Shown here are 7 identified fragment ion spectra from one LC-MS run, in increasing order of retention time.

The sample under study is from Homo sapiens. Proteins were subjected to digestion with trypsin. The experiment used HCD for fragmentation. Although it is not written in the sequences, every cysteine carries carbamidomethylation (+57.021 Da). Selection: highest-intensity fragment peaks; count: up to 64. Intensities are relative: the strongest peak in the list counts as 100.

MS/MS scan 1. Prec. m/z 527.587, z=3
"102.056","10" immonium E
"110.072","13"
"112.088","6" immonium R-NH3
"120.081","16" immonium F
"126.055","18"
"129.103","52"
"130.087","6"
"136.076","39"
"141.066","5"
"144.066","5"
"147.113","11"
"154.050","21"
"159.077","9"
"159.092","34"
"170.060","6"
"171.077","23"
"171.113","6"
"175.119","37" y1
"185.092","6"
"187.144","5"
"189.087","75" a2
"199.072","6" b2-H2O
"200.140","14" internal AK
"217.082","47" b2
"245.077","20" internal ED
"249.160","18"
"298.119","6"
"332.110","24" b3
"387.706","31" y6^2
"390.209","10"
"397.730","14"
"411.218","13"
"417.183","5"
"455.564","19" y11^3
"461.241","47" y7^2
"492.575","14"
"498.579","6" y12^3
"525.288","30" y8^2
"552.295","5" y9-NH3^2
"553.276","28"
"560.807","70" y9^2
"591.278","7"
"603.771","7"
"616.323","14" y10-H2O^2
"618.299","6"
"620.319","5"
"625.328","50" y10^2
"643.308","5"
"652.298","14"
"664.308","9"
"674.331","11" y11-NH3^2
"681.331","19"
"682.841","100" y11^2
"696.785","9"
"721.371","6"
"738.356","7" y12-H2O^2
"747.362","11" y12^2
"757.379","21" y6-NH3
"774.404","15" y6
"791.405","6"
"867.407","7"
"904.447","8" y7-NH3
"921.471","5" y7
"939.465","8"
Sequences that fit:
  SEDEAKFPTMNRR (very strong, 99%)
Modified residues: none; Precursor neutral mass: 1579.739 Da

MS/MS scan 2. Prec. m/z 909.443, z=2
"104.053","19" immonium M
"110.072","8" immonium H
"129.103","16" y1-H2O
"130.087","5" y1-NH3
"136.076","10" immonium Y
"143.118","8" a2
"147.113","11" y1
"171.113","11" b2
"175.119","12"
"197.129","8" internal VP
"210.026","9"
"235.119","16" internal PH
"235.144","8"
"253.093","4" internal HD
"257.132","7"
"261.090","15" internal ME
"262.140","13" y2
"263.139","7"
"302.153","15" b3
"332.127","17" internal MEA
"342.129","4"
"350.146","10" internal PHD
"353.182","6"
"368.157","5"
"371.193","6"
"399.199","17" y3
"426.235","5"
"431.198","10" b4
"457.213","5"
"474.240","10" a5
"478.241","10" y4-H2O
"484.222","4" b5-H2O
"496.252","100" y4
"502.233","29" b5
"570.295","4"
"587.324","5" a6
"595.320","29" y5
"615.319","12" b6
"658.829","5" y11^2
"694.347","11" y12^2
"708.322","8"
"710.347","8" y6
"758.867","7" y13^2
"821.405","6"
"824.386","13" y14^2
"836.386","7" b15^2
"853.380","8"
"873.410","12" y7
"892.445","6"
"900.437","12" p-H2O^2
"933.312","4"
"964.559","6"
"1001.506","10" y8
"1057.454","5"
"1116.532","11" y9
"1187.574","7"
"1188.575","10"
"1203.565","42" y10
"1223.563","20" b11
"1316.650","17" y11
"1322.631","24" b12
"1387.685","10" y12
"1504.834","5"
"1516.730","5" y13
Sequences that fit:
  GLMEAISDKYDVPHDK (very strong, 99%)
Modified residues: none; Precursor neutral mass: 1816.871 Da

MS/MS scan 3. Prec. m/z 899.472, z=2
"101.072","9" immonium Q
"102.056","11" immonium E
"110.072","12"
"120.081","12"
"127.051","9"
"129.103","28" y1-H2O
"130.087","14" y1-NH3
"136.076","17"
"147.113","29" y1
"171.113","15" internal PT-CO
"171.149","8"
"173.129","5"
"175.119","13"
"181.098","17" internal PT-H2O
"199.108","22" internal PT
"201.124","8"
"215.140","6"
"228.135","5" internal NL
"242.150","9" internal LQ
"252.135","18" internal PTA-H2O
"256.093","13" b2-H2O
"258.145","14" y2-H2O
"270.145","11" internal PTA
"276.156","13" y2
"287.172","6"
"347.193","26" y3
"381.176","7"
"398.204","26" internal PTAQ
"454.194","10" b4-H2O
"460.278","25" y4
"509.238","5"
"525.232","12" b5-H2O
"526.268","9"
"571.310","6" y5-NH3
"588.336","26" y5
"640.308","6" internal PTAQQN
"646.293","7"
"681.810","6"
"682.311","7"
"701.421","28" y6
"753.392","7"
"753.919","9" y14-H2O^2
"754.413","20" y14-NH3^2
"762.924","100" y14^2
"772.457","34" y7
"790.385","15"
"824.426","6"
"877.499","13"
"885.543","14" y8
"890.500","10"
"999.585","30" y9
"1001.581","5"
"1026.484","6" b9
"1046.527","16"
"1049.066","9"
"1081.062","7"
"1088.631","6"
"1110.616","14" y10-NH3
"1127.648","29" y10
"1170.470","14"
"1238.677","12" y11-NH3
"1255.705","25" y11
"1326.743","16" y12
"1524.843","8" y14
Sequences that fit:
  (carb)-TEPTAQQNLALQLAEK (very strong, 99%)
Modified residues: carbamylation on the N-terminus; Precursor neutral mass: 1796.929 Da

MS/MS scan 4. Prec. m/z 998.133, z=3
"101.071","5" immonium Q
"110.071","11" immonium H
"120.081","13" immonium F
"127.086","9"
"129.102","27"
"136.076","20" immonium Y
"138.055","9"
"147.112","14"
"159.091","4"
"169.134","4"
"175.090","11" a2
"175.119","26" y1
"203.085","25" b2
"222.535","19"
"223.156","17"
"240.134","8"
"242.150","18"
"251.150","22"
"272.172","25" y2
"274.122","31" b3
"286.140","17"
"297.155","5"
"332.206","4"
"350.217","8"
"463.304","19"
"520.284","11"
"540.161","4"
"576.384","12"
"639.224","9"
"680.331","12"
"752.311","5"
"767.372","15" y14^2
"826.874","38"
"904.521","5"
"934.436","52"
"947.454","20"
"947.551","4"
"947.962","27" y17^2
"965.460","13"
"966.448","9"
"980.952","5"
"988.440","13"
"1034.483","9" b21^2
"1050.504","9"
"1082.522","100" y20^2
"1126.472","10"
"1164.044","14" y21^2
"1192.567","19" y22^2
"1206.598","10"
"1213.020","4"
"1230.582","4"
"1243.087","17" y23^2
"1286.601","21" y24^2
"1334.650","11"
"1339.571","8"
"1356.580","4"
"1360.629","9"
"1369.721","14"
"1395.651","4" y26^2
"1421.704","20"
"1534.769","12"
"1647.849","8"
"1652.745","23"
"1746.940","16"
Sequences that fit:
  AMAFSTGYPGDFTIPRPSGGGVHCQEPR (strong, 90%)
Modified residues: only the fixed ones; Precursor neutral mass: 2991.377 Da

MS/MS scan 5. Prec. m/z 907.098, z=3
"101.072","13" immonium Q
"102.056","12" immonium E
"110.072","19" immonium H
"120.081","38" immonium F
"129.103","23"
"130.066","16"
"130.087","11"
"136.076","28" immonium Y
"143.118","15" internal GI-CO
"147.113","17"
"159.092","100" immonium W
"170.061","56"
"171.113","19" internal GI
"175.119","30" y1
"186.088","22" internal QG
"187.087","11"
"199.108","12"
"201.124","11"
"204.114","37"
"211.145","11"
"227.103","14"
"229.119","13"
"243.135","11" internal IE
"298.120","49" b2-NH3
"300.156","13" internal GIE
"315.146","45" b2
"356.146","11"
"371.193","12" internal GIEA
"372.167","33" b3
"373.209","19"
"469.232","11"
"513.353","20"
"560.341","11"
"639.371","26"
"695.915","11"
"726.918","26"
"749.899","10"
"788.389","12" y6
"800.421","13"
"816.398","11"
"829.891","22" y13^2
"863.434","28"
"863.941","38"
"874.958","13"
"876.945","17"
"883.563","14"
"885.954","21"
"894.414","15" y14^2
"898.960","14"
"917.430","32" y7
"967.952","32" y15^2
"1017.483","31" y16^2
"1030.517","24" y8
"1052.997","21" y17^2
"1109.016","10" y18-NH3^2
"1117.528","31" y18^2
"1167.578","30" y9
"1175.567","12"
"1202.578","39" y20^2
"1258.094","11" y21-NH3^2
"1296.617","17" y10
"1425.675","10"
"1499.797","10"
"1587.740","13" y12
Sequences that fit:
  WQGIEAVFEAYQEHIEEQNLER as its M+1 isotope (strong, 90%)
Modified residues: none; Precursor neutral mass: 2718.272 Da (M+1 peak)

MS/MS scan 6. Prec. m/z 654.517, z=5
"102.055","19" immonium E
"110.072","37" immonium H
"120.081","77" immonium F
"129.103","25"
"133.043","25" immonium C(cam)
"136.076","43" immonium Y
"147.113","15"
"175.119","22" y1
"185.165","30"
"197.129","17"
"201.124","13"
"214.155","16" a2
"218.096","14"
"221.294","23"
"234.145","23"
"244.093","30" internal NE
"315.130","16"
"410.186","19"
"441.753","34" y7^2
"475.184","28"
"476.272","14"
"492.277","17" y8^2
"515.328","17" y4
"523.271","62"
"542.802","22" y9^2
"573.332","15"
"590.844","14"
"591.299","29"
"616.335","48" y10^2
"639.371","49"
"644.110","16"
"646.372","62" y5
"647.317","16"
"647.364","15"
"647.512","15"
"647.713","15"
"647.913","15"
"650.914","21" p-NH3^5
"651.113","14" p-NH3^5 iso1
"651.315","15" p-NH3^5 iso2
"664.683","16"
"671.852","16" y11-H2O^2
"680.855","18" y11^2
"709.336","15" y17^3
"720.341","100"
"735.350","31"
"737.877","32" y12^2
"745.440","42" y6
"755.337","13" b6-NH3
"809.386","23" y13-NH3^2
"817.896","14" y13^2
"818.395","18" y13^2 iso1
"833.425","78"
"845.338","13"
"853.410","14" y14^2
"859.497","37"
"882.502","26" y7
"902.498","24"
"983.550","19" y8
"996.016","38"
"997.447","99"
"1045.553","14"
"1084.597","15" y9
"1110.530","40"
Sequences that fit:
  QIYHTELEKYEQACNEFTTHVMNLLR as its M+1 isotope (strong, 85%)
  another sequence or form (very weak, 15%)
Modified residues: only the fixed ones; Precursor neutral mass: 3267.549 Da (M+1 peak)

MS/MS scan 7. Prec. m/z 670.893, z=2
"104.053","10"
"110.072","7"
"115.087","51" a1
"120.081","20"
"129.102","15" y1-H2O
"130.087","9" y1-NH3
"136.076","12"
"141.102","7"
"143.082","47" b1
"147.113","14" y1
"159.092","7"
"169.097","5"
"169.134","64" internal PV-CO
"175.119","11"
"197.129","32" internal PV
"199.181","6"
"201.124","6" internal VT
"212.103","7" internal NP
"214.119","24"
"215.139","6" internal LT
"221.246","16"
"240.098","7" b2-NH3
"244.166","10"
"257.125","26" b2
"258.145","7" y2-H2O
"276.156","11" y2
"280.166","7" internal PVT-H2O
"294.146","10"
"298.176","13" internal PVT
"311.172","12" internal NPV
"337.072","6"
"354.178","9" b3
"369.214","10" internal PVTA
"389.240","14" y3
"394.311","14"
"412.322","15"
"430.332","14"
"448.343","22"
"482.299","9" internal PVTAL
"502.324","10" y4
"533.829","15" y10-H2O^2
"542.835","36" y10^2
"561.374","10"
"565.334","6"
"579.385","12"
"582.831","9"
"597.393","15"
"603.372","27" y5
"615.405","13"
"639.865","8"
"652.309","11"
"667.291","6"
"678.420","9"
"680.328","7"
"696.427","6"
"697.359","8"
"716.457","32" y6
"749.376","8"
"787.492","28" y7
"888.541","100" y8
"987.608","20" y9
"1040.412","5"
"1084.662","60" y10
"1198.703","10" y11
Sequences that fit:
  (carb)-VNPVTALTLLEK (very strong, 99%)
Modified residues: carbamylation on the N-terminus; Precursor neutral mass: 1339.771 Da